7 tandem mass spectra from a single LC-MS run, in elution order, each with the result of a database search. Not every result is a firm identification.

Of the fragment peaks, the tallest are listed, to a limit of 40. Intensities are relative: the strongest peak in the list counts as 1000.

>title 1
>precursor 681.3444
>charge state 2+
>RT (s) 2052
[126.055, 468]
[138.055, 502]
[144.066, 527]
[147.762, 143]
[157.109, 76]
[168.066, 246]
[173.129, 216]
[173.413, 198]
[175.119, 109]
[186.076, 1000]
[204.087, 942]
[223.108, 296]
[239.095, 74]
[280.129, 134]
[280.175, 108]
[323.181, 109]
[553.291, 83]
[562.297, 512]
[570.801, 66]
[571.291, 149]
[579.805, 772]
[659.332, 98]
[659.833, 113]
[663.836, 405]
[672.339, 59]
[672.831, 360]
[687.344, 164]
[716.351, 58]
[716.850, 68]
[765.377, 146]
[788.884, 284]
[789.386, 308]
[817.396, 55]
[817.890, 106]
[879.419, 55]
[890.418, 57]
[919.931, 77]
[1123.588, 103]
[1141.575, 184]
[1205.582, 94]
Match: RGPATPGPS[+203.0794]YR
Match confidence: very weak, 35%
Fragment assignments:
y1-H2O: 157.109
y1: 175.119
p-H2O++: 672.339
p-NH3++: 672.831
y6: 879.419
y10: 1205.582

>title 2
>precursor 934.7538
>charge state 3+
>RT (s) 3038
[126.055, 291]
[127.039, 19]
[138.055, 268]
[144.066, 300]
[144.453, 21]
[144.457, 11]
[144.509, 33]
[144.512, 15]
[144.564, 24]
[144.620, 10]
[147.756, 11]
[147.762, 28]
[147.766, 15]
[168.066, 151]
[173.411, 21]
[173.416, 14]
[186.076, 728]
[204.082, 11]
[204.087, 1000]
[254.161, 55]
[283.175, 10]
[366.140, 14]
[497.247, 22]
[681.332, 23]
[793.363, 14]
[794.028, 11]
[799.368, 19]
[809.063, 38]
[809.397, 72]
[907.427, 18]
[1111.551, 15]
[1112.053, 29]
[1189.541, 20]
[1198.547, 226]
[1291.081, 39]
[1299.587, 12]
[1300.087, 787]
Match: no peptide assigned

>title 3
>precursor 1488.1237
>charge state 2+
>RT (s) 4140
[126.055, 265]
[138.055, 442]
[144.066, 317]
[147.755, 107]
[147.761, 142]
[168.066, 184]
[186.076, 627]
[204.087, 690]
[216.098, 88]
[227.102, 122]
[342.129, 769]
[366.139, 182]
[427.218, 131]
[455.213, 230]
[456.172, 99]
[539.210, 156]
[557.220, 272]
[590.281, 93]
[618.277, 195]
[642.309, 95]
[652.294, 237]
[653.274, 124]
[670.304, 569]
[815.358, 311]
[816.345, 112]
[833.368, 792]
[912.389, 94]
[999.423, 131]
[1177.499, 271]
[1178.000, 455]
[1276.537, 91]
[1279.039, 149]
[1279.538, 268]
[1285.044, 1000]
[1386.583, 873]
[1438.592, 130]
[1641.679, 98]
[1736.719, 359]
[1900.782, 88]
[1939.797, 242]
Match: unidentified

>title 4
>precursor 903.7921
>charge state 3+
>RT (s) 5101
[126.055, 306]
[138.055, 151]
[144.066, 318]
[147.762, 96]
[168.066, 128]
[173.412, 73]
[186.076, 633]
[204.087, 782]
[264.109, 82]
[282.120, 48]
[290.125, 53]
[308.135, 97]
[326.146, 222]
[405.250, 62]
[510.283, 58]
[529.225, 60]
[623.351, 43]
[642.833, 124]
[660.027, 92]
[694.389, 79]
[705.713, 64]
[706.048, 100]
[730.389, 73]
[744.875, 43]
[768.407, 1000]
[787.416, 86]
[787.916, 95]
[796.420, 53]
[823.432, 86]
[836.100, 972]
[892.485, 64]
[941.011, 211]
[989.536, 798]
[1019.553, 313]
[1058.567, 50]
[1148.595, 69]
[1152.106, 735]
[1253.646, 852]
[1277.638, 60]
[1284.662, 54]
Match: S[+203.0794]T[+203.0794]HPPPLPAKEEPVEALTFSR
Match confidence: strong, 85%
Modified residues: an N-acetylhexosamine on S1 and an N-acetylhexosamine on T2; Molecular formula: C120H189N29O42; Residues whose order the peaks leave open: S1-T2, P6-L7, P8-K10, P13-V14, L17-R21
Fragment assignments:
int(PPPL): 405.250
y9++: 510.283
y5: 623.351
y18+++: 660.027
y6: 694.389
y19+++: 705.713
y19+++ iso1: 706.048
y14++: 787.416
y14++ iso1: 787.916
y7: 823.432
y16++: 892.485
y17++: 941.011
y18++: 989.536
y9: 1019.553
y10: 1148.595
y11: 1277.638

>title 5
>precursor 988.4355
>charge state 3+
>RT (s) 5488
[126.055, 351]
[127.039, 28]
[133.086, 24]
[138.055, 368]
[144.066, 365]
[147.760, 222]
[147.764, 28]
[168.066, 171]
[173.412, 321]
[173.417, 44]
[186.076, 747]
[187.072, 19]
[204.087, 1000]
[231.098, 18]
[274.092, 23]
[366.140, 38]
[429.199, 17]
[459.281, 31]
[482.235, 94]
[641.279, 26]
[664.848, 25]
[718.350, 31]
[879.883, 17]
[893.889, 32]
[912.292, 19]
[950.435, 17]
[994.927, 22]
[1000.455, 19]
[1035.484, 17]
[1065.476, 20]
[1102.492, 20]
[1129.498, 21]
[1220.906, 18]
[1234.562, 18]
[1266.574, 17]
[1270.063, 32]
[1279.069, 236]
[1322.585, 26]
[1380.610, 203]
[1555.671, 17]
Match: GEIEET[+203.0794]ITES[+203.0794]FGNDHSTLDGYSR
Match confidence: very weak, 10%
Could also be: GEIEETIT[+203.0794]ES[+203.0794]FGNDHSTLDGYSR (very weak, 5%); GEIEET[+203.0794]ITESFGN[+203.0794]DHSTLDGYSR (very weak, 5%); GEIEETIT[+203.0794]ESFGN[+203.0794]DHSTLDGYSR (very weak, 5%)
Localization is not certain.
Fragment assignments, assuming the first:
b2: 187.072
b4: 429.199
y4: 482.235
y14++: 879.883
y16++: 994.927
y9: 1035.484
b20++: 1270.063
y21-NH3++: 1380.610

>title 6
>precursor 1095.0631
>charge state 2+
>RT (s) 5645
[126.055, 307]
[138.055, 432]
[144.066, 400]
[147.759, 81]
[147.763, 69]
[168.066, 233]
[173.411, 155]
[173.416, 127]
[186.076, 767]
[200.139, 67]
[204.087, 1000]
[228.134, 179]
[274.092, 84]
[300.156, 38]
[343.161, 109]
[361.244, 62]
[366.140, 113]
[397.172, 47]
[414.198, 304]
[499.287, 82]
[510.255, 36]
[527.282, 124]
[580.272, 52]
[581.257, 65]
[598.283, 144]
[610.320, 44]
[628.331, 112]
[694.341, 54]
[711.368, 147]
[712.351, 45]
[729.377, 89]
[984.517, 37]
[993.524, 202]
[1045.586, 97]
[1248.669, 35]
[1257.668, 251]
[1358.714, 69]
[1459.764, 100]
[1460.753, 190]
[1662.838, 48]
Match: NLDAITTPDPTTNAS[+203.0794]LLTK
Match confidence: very weak, 10%
Could also be: NLDAITTPDPTT[+203.0794]NASLLTK (very weak, 10%); NLDAITTPDPT[+203.0794]TNASLLTK (very weak, 10%); NLDAITTPDPTTN[+203.0794]ASLLTK (very weak, 5%)
Localization is not certain.
Fragment assignments, assuming the first:
a2: 200.139
b2: 228.134
int(LDA): 300.156
b3: 343.161
y3: 361.244
b4-NH3: 397.172
b4: 414.198
a5: 499.287
b5-NH3: 510.255
b5: 527.282
b6-H2O: 610.320
b6: 628.331
b7-H2O: 711.368
b7-NH3: 712.351
b7: 729.377
y10: 1248.669
y12: 1460.753
y14: 1662.838

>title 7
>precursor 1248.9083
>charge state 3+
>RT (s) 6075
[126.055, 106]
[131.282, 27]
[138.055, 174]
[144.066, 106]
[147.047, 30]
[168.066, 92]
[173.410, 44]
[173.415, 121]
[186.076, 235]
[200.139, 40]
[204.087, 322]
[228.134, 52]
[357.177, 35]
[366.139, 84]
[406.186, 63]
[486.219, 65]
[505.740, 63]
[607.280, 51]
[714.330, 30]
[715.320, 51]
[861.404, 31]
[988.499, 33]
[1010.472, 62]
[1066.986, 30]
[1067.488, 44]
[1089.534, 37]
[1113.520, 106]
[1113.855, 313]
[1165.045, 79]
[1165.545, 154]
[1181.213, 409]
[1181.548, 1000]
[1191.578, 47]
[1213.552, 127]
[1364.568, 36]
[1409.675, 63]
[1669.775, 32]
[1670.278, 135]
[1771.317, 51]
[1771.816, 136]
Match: NLEEVEFC[+57.0215]VEDKPGTHFT[+203.0794]PVPPT[+203.0794]PPDAC[+57.0215]R
Match confidence: very weak, 20%
Could also be: NLEEVEFC[+57.0215]VEDKPGT[+203.0794]HFTPVPPT[+203.0794]PPDAC[+57.0215]R (very weak, 15%)
Localization is not certain.
Fragment assignments, assuming the first:
a2: 200.139
b2: 228.134
b3: 357.177
y3: 406.186
b4: 486.219
y9++: 607.280
b6: 714.330
y6: 715.320
b7: 861.404
y9: 1213.552
b11: 1364.568
y11: 1409.675
b26++: 1670.278

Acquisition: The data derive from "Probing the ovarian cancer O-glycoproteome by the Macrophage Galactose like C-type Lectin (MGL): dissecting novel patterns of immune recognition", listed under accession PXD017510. The analysed material came from Homo sapiens. The study probes the ovarian cancer O-glycoproteome for Tn-carrying glycopeptides that bind the dendritic cell lectin MGL, using lectin weak affinity chromatography with MGL or VVA on glycoengineered ovarian cancer cells (COSMC knockout SimpleCells) and tumor tissues. These runs are VVA-enriched glycopeptides from total cell lysate or secretome of two ovarian cancer cell lines. Proteolysis was carried out with trypsin. Precursors were fragmented using HCD; instrument: Orbitrap Fusion.